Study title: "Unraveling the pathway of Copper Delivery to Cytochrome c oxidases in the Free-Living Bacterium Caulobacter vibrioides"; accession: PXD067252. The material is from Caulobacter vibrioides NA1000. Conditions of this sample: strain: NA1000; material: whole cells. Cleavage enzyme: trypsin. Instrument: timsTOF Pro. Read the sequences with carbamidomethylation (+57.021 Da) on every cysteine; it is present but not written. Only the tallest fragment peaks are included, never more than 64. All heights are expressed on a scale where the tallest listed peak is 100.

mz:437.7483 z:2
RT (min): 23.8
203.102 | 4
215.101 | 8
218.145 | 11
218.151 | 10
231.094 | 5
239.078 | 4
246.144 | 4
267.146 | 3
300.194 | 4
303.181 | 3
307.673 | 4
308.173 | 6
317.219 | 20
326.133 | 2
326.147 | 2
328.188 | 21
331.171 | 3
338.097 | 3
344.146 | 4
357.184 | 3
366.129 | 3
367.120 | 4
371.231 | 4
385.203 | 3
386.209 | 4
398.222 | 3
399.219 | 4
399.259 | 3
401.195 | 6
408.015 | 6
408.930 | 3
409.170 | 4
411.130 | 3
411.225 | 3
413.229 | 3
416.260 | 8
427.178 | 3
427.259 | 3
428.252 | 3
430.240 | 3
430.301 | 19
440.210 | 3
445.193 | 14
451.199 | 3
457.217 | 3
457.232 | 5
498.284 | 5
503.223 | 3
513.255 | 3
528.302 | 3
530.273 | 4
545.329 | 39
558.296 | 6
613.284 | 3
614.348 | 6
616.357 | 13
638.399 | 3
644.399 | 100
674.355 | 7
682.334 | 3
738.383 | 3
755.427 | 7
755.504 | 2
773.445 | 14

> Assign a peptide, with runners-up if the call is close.
1. TEVDIVAK	0.99

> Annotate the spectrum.
218.151 y2, 317.219 y3, 430.301 y4, 545.329 y5, 644.399 y6, 773.445 y7, 231.094 b2, 445.193 b4, 300.194 y3-NH3, 528.302 y5-NH3, 755.427 y7-H2O, 427.178 b4-H2O, 203.102 a2, 215.101 internal VD, 326.133 internal EVD-H2O, 328.188 internal VDI, 344.146 internal EVD, 457.232 internal EVDI

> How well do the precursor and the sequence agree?
By calculation the m/z is 437.7477, which means an error of +1.5 ppm.